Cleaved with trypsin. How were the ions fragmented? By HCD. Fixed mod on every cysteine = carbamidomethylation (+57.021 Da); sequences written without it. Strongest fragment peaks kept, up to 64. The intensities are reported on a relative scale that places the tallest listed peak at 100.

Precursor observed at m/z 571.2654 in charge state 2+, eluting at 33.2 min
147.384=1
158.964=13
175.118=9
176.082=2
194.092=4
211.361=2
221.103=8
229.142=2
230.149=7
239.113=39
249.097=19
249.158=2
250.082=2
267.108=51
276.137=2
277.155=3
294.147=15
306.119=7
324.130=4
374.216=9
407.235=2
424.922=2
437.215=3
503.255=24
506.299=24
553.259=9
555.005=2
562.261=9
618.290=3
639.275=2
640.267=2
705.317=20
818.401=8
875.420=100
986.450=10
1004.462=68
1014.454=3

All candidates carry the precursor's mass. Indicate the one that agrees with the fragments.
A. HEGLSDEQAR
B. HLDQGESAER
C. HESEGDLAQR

It is A, HEGLSDEQAR. Looking at matched b and y ions, we get 12 for A, 3 for B and 5 for C.

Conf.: firm, 99%
Ions assigned:
mz,ion
875.42,y8
1004.46,y9
267.11,b2
239.11,a2
503.26,y4
705.32,y6
249.10,b2-H2O
986.45,y9-H2O
374.22,y3
175.12,y1
562.26,precursor-H2O++
818.40,y7
306.12,b3-H2O
324.13,b3
437.22,b4
618.29,y5
639.28,b6